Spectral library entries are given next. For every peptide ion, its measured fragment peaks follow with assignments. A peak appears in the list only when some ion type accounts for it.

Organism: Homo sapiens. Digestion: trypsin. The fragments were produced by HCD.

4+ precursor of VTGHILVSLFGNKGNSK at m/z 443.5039
110.072 39 immonium H
120.081 86 immonium F
129.103 24 y1-H2O
130.087 9 y1-NH3
147.113 11 y1
167.093 10 internal GH-CO
173.129 48 a2
185.166 15 internal LV-CO
195.088 35 internal GH
199.181 12 internal IL-CO
201.124 16 b2
213.160 8 internal LV
223.156 11 internal HI-CO
227.176 16 internal IL
234.146 12 y2
251.151 12 internal HI
278.126 9 internal TGH-H2O
282.183 9 internal LVS-H2O
296.137 68 internal TGH
300.195 7 internal LVS
308.173 15 internal GHI
352.689 18 y7++
367.210 11 a4
395.205 17 b4
405.211 40 y4
409.222 27 internal TGHI
417.712 8 y8-NH3++
421.257 7 internal GHIL
426.223 57 y8++
482.766 10 y9++
505.290 32 y14+++
505.624 32 y14+++ M+1
508.289 18 b5
524.297 11 y15+++
524.632 17 y15+++ M+1
526.282 39 y10++
533.306 20 y5
557.980 28 y16+++
558.317 40 y16+++ M+1
575.818 26 y11++
621.373 37 b6
632.359 30 y12++
647.350 19 y6
686.361 11 y7-H2O
687.346 19 y7-NH3
688.901 27 y13++
704.371 100 y7
833.430 10 y8-H2O
834.418 16 y8-NH3
851.440 84 y8
964.522 11 y9
1051.558 26 y10
1150.632 7 y11
Certainty: confident